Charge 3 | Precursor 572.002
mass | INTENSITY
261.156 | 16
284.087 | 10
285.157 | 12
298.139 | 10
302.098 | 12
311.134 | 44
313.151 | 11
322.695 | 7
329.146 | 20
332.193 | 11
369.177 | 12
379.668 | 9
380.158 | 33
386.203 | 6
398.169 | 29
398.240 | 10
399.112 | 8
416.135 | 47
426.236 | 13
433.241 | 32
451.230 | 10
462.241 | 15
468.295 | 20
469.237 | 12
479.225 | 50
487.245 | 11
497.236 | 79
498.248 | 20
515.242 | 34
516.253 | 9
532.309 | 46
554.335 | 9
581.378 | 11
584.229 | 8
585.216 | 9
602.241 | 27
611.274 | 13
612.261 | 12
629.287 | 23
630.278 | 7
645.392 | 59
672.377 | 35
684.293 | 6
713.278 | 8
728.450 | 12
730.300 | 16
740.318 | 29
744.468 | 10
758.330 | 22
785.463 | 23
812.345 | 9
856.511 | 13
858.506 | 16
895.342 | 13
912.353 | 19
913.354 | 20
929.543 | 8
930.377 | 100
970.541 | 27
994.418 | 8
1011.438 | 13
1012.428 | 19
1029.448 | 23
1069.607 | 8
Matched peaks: {"261.16": "y2 +NK", "332.19": "y3 +A", "433.24": "y4 +T", "532.31": "y5 +V", "645.39": "y6 +L", "744.47": "y7 +V", "858.51": "y8 +N", "929.54": "y9 +A", "462.24": "b4", "672.38": "b6 +PI", "785.46": "b7 +L", "970.54": "b9 +AN", "1069.61": "b10 +V", "285.16": "int. ANV", "386.20": "int. VTAN", "398.24": "int. LANV"}
Possible peptides:
  KTTMPILANVLVTANK 99%
Modifications: none
Intensity explained: 26%
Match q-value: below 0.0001
Stretches of unproven order: K1-M4, P5-I6, N15-K16

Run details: Organism(s): Myxococcus xanthus. Sample details: material: cells; treatment: biotin 100 µM and cephalexin 35 µg/ml; time: 4 h; medium: 1% CTT liquid medium; extract: streptavidin enrichment of biotinylated proteins, on-bead tryptic digest. Peptides were generated by digestion with trypsin. Fragment spectra were generated by HCD and measured on Orbitrap Exploris 480.